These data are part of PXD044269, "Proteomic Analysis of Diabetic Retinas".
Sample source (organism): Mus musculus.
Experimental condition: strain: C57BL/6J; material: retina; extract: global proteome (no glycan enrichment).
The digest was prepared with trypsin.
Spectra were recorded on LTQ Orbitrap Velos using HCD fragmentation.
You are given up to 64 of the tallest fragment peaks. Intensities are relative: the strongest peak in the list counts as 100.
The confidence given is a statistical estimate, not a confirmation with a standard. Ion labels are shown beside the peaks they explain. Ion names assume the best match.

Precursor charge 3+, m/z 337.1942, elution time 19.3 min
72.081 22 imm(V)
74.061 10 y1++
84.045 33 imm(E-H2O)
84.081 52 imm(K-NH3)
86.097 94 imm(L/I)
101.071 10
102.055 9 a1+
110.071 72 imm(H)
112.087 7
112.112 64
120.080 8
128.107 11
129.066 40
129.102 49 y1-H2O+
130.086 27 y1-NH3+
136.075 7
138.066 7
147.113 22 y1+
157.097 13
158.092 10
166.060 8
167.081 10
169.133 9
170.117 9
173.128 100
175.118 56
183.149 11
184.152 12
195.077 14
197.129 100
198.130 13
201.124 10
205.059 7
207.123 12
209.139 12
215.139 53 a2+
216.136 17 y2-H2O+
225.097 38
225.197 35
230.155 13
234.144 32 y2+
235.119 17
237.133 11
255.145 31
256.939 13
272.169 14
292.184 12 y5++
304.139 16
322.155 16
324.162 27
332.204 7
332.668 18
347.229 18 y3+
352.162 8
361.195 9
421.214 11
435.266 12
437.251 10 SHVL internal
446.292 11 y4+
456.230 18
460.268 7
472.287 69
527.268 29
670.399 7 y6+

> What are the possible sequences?
EIPSHVLSK, probability 99%

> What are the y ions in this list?
y1, y2, y3, y4, y5 and y6.

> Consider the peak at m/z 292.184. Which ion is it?
m/z 292.184 is due to y5++, that is, the last 5 residues (HVLSK), charge 2+.

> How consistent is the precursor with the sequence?
Error in ppm: +0.4 (calculated m/z 337.1941).

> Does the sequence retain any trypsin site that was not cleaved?
Missed cleavages: none.